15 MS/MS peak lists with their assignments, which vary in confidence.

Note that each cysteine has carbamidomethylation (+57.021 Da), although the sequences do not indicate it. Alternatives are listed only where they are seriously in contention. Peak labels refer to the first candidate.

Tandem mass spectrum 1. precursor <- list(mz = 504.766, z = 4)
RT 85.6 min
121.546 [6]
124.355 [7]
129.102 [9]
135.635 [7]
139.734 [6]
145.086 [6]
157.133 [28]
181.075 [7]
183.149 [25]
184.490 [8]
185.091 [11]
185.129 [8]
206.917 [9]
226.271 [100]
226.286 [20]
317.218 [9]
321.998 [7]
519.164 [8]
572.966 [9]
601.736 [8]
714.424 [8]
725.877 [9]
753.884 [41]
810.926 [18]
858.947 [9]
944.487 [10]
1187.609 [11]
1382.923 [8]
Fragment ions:
- y3 +AVK, 317.218
- y6 +LFH, 714.424
- y13^2+, 753.884
- y15^2+ +PL, 858.947
- y15^3+, 572.966
- b2 +LA, 185.129
- b9, 944.487
- b11 +KD, 1187.609
- y1-H2O, 129.102
- a2, 157.133
Peptide call: LADPLGYVDKDDLFHAVK
Posterior probability: 0.90
PTMs: none
Calculated monoisotopic mass: 2015.0364 Da
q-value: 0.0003
From protein: Uncharacterized protein (CHLRE_08g365692v5, A0A2K3DGU2)
Order not fixed by the main ion series: L1-A2, P4-L5, G6-D9, K10-D11, L13-H15, A16-K18

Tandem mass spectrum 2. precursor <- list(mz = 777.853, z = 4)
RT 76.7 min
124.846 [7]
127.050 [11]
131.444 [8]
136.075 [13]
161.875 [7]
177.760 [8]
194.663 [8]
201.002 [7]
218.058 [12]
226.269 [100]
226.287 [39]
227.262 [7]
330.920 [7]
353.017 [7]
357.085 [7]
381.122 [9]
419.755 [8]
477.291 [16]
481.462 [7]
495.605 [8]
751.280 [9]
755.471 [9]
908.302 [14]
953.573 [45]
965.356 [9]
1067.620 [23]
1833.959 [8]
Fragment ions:
- y6, 755.471
- y8 +PT, 953.573
- y8^2+, 477.291
- y9 +N, 1067.620
- b2 +CG, 218.058
- b3 +Y, 381.122
- b16^2+, 908.302
- y7-H2O^2+, 419.755
- Imm-Y, 136.075
Peptide call: CGYEDARGDQCDGCGNLLNPTELIRPK
Posterior probability: 0.60
Competing matches: anything else - 0.40

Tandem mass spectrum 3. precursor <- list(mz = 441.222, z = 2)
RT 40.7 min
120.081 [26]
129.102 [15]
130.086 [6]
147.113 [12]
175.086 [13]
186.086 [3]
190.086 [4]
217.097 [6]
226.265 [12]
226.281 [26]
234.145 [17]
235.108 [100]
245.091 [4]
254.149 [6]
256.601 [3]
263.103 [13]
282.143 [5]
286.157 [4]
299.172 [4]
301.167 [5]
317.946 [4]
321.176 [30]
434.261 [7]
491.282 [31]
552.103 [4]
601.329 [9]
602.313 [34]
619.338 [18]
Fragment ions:
- y1 +K, 147.113
- y2 +S, 234.145
- y3 +S, 321.176
- y4 +I, 434.261
- y5 +G, 491.282
- y6 +Q, 619.338
- b2 +DF, 263.103
- y1-H2O, 129.102
- y1-NH3, 130.086
- y6-H2O, 601.329
- y6-NH3, 602.313
- y6-H2O^2+, 301.167
- b2-H2O, 245.091
- a2, 235.108
- int QG, 186.086
- int QGI, 299.172
- Imm-F, 120.081
Peptide call: DFQGISSK
Posterior probability: 0.99
PTMs: none
Calculated monoisotopic mass: 880.4290 Da
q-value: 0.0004
From protein: Large ribosomal subunit protein uL5c (rpl5, Q8HTL1)
Order not fixed by the main ion series: D1-F2

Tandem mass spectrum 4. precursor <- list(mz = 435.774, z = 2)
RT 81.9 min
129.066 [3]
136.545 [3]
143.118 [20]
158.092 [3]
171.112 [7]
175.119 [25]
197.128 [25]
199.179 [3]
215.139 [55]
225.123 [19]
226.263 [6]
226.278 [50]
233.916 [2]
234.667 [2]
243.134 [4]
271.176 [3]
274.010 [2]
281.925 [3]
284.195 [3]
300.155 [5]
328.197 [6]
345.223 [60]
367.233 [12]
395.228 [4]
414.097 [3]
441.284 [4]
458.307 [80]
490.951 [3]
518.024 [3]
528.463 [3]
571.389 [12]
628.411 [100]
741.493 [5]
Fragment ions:
- y1 +R, 175.119
- y3 +GL, 345.223
- y4 +L, 458.307
- y5 +L, 571.389
- y6 +G, 628.411
- y7 +L, 741.493
- b2 +EL, 243.134
- b3 +G, 300.155
- y1-NH3, 158.092
- y2-NH3, 271.176
- y3-NH3, 328.197
- y4-NH3, 441.284
- b2-H2O, 225.123
- b4-H2O, 395.228
- a2, 215.139
- int LG-CO, 143.118
- int LG, 171.112
- int LGL, 284.195
Peptide call: ELGLLGLR
Posterior probability: 0.99
PTMs: none
Calculated monoisotopic mass: 869.5335 Da
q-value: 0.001
From protein: 4-alpha-glucanotransferase (CHLRE_02g095126v5, A0A2K3E1T5)
Order not fixed by the main ion series: G6-L7

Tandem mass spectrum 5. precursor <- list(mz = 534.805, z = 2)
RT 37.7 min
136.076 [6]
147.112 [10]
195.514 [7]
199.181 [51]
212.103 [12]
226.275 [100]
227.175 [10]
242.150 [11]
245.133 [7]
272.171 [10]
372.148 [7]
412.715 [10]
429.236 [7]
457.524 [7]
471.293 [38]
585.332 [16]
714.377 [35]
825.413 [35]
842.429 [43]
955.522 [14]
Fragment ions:
- y1 +K, 147.112
- y4 +PNL, 471.293
- y5 +N, 585.332
- y6 +E, 714.377
- y7 +Q, 842.429
- y8 +L, 955.522
- b2 +IL, 227.175
- y7-NH3, 825.413
- y7-H2O^2+, 412.715
- a2, 199.181
- int NP, 212.103
- int LQ, 242.150
- int QEN, 372.148
Peptide call: ILQENPNLK
Posterior probability: 0.99
PTMs: none
Calculated monoisotopic mass: 1067.5975 Da
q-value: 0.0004
From protein: Eukaryotic translation initiation factor 3 subunit C (CHLRE_04g217550v5, A0A2K3DTD5)
Order not fixed by the main ion series: P6-L8

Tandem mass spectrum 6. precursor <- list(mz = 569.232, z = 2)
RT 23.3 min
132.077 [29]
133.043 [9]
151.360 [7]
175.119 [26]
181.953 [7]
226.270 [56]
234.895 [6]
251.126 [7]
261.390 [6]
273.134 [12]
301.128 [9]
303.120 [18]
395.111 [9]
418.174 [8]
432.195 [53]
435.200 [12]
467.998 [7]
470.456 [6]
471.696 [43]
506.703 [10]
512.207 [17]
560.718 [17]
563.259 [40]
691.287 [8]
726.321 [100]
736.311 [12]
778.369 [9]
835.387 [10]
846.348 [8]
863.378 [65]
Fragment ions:
- y1 +R, 175.119
- y3 +ME, 435.200
- y4 +Q, 563.259
- y5 +Y, 726.321
- y6 +H, 863.378
- y6^2+, 432.195
- y7^2+ +C, 512.207
- y3-NH3, 418.174
- y6-NH3, 846.348
- b3-NH3, 395.111
- precursor-NH3^2+, 560.718
- int HY-CO, 273.134
- int HY, 301.128
- Imm-C(cam), 133.043
Peptide call: NCHYQMER
Posterior probability: 0.99
PTMs: only the fixed ones
Calculated monoisotopic mass: 1136.4491 Da
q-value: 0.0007
From protein: Small ribosomal subunit protein uS2 (CHLREDRAFT_126059, A8IB25)
Order not fixed by the main ion series: M6-E7

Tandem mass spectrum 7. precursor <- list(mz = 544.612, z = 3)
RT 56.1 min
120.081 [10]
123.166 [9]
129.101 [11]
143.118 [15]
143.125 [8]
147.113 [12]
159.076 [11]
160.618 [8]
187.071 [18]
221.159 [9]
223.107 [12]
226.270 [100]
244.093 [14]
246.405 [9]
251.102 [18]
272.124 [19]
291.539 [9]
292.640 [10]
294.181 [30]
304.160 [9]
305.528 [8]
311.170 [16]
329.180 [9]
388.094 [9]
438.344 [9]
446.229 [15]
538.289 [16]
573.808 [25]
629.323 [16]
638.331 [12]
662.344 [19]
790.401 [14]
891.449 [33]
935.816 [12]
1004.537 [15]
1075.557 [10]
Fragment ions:
- y2 +ER, 304.160
- y5 +TKE, 662.344
- y6 +Q, 790.401
- y7 +T, 891.449
- y7^2+, 446.229
- y8 +L, 1004.537
- y9^2+ +A, 538.289
- y10^2+ +A, 573.808
- y11^2+ +E, 638.331
- b2 +AD, 187.071
- b3 +G, 244.093
- y11-H2O^2+, 629.323
- a2, 159.076
- int EAA, 272.124
Peptide call: ADGLEAALTQTKEER
Posterior probability: 0.99
PTMs: none
Calculated monoisotopic mass: 1630.8162 Da
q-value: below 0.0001
From protein: Kinesin motor domain-containing protein (CHLRE_13g588600v5, A0A2K3D0X3)
Order not fixed by the main ion series: A1-D2, T11-E13, E14-R15

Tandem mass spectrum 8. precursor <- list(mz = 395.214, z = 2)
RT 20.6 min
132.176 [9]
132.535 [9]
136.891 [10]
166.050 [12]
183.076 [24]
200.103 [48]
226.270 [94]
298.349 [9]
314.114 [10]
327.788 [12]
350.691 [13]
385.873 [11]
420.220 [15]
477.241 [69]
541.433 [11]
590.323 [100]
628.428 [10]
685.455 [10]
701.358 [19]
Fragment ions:
- y4, 420.220
- y5 +G, 477.241
- y6 +L, 590.323
- b2 +AQ, 200.103
- y7-NH3, 701.358
- y7-H2O^2+, 350.691
- b2-NH3, 183.076
Peptide call: AQLGGSTR
Posterior probability: 0.90
PTMs: none
Calculated monoisotopic mass: 788.4141 Da
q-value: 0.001
From protein: SAP domain-containing protein (CHLRE_15g635650v5, A0A0M5MUP5)
Order not fixed by the main ion series: A1-Q2, G5-R8

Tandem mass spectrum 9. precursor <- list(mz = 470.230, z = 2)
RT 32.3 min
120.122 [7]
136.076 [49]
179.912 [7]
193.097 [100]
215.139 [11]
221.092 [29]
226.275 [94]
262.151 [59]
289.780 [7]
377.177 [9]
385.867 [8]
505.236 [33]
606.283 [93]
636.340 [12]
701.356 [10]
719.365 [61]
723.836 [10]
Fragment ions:
- y2 +SR, 262.151
- y3 +D, 377.177
- y4 +Q, 505.236
- y5 +T, 606.283
- y6 +L, 719.365
- b2 +GY, 221.092
- y6-H2O, 701.356
- a2, 193.097
- int LT, 215.139
- Imm-Y, 136.076
Peptide call: GYLTQDSR
Posterior probability: 0.99
PTMs: none
Calculated monoisotopic mass: 938.4458 Da
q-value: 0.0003
From protein: Small ribosomal subunit protein uS9c (rps9, O20029)
Order not fixed by the main ion series: G1-Y2, S7-R8

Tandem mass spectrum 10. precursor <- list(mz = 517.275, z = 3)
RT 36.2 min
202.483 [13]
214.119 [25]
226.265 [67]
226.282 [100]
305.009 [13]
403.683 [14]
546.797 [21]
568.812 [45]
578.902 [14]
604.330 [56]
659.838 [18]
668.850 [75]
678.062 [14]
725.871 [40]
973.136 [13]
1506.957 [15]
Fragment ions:
- y11^2+, 568.812
- y12^2+ +A, 604.330
- y13^2+ +E, 668.850
- y14^2+ +N, 725.871
- b2 +VN, 214.119
- b13^2+, 659.838
Peptide call: VNEATPLGERPPGGR
Posterior probability: 0.90
PTMs: none
Calculated monoisotopic mass: 1548.8009 Da
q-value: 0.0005
From protein: RRM domain-containing protein (CHLRE_09g392350v5, A0A2K3DDE6)
Order not fixed by the main ion series: T5-G13, G14-R15

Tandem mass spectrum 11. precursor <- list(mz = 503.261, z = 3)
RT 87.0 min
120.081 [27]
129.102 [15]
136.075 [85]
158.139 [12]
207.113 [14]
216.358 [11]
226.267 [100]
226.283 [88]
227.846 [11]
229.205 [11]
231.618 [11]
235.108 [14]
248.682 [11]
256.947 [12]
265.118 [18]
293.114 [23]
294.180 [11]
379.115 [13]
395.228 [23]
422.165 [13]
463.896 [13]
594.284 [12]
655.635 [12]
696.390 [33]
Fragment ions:
- y2 +FK, 294.180
- y3 +T, 395.228
- y6 +STL, 696.390
- b2 +AY, 235.108
- y1-H2O, 129.102
- a2, 207.113
- Imm-F, 120.081
- Imm-Y, 136.075
Peptide call: AYYELTASTLTFK
Posterior probability: 0.90
PTMs: none
Calculated monoisotopic mass: 1506.7606 Da
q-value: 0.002
From protein: Elongation factor 3 (CHLRE_04g222700v5, A8ISZ1)
Order not fixed by the main ion series: A1-Y2, Y3-A7, S8-L10, F12-K13

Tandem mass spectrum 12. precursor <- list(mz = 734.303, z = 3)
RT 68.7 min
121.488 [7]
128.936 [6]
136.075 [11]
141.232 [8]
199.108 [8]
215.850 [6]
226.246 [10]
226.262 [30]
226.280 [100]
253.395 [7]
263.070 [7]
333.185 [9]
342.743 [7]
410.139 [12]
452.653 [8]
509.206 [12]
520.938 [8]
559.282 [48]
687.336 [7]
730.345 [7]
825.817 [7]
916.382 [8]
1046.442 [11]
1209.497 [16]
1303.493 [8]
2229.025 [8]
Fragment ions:
- y3 +TGR, 333.185
- y5 +PE, 559.282
- y6 +Q, 687.336
- y9 +DDE, 1046.442
- y10 +Y, 1209.497
- b2 +DM(+15.99), 263.070
- b3 +F, 410.139
- b4 +V, 509.206
- Imm-Y, 136.075
Peptide call: DM(+15.99)FVEQPEYDDEQPETGR
Posterior probability: 0.90
PTMs: oxidation on M2
Calculated monoisotopic mass: 2199.8903 Da
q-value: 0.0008
From protein: Glucose-6-phosphate 1-epimerase (CHLRE_05g234651v5, A0A2K3DSM7)
Order not fixed by the main ion series: D1-M2, E5-E8, D10-E12, P14-E15, T16-R18

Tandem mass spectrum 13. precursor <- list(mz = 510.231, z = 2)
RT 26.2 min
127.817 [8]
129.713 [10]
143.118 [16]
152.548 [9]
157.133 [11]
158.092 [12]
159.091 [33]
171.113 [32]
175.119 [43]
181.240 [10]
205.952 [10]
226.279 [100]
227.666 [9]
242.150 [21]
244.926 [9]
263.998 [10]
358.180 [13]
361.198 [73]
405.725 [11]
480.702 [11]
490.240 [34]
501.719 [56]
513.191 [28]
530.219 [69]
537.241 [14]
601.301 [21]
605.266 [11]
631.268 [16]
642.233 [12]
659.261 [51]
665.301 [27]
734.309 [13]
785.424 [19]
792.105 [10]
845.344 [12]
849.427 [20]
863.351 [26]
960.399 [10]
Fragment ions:
- y1 +R, 175.119
- y2 +W, 361.198
- y3 +E, 490.240
- y4 +D, 605.266
- y5 +E, 734.309
- y6 +E, 863.351
- b4, 530.219
- b5 +E, 659.261
- b6 +W, 845.344
- y1-NH3, 158.092
- b4-NH3, 513.191
- b5-NH3, 642.233
- a5, 631.268
- precursor-NH3^2+, 501.719
- Imm-W, 159.091
Peptide call: REEDEWR
Posterior probability: 0.99
PTMs: none
Calculated monoisotopic mass: 1018.4468 Da
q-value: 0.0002
From protein: ABC transporter domain-containing protein (CHLRE_11g467781v5, A0A2K3D802)
Order not fixed by the main ion series: none

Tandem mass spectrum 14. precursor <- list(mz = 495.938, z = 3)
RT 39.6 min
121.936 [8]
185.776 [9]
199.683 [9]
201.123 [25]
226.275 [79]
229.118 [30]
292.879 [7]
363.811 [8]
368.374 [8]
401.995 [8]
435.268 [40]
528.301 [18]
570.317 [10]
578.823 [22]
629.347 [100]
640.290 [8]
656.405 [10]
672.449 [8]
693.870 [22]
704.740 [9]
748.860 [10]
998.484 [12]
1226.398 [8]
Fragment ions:
- y6, 656.405
- y8^2+ +GR, 435.268
- y10^2+ +AD, 528.301
- y11^2+ +T, 578.823
- y12^2+ +T, 629.347
- y13^2+ +E, 693.870
- b2 +VE, 229.118
- y11-NH3^2+, 570.317
- a2, 201.123
Peptide call: VETTADGRPLGITR
Posterior probability: 0.90
PTMs: none
Calculated monoisotopic mass: 1484.7947 Da
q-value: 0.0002
From protein: Argonaute-like protein (CHLRE_16g689647v5, A0A2K3CW87)
Order not fixed by the main ion series: A5-D6, G7-R8, P9-R14

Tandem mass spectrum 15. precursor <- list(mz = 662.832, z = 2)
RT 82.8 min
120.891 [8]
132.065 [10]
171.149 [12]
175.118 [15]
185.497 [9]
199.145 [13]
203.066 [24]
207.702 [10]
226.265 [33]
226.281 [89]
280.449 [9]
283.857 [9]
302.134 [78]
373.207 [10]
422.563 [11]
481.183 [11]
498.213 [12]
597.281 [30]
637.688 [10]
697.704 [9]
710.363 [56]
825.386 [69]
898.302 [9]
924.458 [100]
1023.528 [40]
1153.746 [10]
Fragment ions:
- y1 +R, 175.118
- y3 +CY, 498.213
- y4 +V, 597.281
- y5 +L, 710.363
- y6 +D, 825.386
- y7 +V, 924.458
- y8 +V, 1023.528
- b2 +SD, 203.066
- b3 +V, 302.134
- y3-NH3, 481.183
- int VV-CO, 171.149
- int VV, 199.145
Peptide call: SDVVVDLVCYR
Posterior probability: 0.99
PTMs: only the fixed ones
Calculated monoisotopic mass: 1323.6493 Da
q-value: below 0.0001
From protein: 2-oxoglutarate dehydrogenase, mitochondrial (CHLRE_12g537200v5, A0A2K3D581)
Order not fixed by the main ion series: S1-D2, C9-Y10

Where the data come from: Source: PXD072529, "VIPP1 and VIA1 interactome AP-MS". The study's record names Synechocystis sp. PCC 6803 and Chlamydomonas reinhardtii. Peptides were generated by digestion with trypsin. The peptide ions were fragmented by HCD.